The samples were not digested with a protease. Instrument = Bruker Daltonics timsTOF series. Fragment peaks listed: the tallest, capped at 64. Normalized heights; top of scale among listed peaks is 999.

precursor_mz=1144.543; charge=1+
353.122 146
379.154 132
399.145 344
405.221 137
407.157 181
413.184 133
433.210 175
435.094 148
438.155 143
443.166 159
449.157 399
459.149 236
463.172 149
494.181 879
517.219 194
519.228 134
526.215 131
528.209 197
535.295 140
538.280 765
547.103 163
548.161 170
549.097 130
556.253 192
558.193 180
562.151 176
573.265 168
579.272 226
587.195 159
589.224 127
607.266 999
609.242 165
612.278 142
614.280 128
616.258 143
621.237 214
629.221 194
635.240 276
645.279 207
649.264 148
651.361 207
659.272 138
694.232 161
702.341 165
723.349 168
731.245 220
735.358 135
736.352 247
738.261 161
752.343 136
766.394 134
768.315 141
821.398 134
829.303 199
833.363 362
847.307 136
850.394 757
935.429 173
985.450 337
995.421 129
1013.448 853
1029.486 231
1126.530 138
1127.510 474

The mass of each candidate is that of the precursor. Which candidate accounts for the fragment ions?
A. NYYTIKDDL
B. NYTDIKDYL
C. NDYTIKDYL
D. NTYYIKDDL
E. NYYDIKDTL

Answer: B (NYTDIKDYL). Matches among the b and y ions: 1 for A, 9 for B, 7 for C, 3 for D and 1 for E.

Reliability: 99%
Ions assigned:
| m/z | ion |
|---|---|
| 379.154 | b3 |
| 494.181 | b4 |
| 538.280 | y4 |
| 579.272 | a5 |
| 607.266 | b5 |
| 651.361 | y5 |
| 735.358 | b6 |
| 766.394 | y6 |
| 833.363 | b7-NH3 |
| 850.394 | b7 |
| 985.450 | a8 |
| 995.421 | b8-H2O |
| 1013.448 | b8 |
| 1126.530 | precursor-H2O |
| 1127.510 | precursor-NH3 |